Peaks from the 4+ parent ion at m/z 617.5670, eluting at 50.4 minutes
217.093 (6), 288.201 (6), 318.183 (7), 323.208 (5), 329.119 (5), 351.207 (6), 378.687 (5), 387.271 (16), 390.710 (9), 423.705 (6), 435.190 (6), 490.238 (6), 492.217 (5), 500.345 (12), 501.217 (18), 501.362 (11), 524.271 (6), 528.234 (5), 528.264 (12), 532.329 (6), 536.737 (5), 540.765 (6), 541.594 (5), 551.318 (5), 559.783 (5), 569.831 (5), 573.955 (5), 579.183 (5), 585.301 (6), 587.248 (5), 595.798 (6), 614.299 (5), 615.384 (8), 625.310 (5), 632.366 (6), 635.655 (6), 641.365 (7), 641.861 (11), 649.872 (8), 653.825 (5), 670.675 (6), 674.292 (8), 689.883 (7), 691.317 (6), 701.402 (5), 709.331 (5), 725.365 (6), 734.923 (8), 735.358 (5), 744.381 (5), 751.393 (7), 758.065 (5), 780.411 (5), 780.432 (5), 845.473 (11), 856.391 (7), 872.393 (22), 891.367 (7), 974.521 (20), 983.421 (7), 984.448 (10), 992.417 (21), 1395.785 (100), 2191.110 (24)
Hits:
- YLNHNETEAPPKVEETDIVLR	very high
Mods: none; Monoisotopic mass: 2466.2391 Da; Share of listed intensity explained: 52%; Backbone bonds with an ion: 12 of 20; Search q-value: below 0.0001; From protein: Transporter, CPA2 family (SAMN05444388_102598, A0A1M6WLL9); Residues: 659-679; Species: Flavobacterium johnsoniae; Stretches of unproven order: Y1-L2, N3-H4, N5-T7, P11-V13, E15-T16, L20-R21
Peak identities:
217.093 6 ?
288.201 6 y2
318.183 7 ?
323.208 5 int. PPK
329.119 5 ?
351.207 6 ?
378.687 5 ?
387.271 16 y3
390.710 9 ?
423.705 6 ?
435.190 6 ?
490.238 6 ?
492.217 5 b8-H2O++
500.345 12 ?
501.217 18 b8++
501.362 11 ?
524.271 6 ?
528.234 5 b9-NH3++
528.264 12 b4
532.329 6 ?
536.737 5 b9++
540.765 6 ?
541.594 5 b14+++
551.318 5 int. PPKVE
559.783 5 ?
569.831 5 ?
573.955 5 ?
579.183 5 ?
585.301 6 ?
587.248 5 ?
595.798 6 ?
614.299 5 ?
615.384 8 y5
625.310 5 ?
632.366 6 ?
635.655 6 ?
641.365 7 y11-NH3++
641.861 11 ?
649.872 8 y11++
653.825 5 ?
670.675 6 ?
674.292 8 ?
689.883 7 y12-NH3++
691.317 6 ?
701.402 5 ?
709.331 5 ?
725.365 6 ?
734.923 8 ?
735.358 5 ?
744.381 5 ?
751.393 7 ?
758.065 5 ?
780.411 5 ?
780.432 5 ?
845.473 11 y7
856.391 7 ?
872.393 22 b7
891.367 7 ?
974.521 20 y8
983.421 7 b8-H2O
984.448 10 b17++
992.417 21 ?
1395.785 100 y12
2191.110 24 y19

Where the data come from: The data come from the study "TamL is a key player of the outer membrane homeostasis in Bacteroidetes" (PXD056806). Taxon: Flavobacterium johnsoniae. Recorded for this sample: medium: CYE medium. The enzyme used for digestion was trypsin. MS instrument: timsTOF Pro.